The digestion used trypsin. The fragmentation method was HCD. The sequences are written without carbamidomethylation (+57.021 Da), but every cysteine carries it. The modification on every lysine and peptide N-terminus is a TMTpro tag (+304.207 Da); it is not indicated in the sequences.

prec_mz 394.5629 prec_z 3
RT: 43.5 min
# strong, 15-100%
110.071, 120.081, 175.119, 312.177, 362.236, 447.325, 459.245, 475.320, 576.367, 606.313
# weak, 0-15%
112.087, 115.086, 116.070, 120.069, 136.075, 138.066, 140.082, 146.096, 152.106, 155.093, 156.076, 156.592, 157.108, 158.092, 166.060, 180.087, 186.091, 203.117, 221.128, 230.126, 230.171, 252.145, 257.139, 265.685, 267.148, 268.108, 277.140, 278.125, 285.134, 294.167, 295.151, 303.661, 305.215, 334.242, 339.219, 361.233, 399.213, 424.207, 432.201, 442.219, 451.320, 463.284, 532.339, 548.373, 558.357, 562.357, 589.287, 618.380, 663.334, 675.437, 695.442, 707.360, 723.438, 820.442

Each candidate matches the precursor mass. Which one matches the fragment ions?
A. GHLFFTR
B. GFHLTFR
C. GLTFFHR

GLTFFHR, listed as C. How many b and y ions does each candidate match? 3 for A, 3 for B and 13 for C.

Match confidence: 0.99
Peak assignments: imm. F 120.08, b1 362.24, y3 459.25, b2 475.32, y1 175.12, y4 606.31, y2 312.18, b3 576.37, imm. H 110.07, a2 447.33, b3-18 558.36, internal FH 285.13, y2-17 295.15, y5 707.36, y2^2+ 156.59, tag ion 305.22, y3^2+ 230.13, y3-17 442.22, a3 548.37, y1-17 158.09, a1 334.24, y2-18 294.17, internal FH-28 257.14, y4-17 589.29, y4^2+ 303.66, y1-18 157.11, imm. R-17 112.09, internal FFH 432.20, b4 723.44, a4 695.44, y6 820.44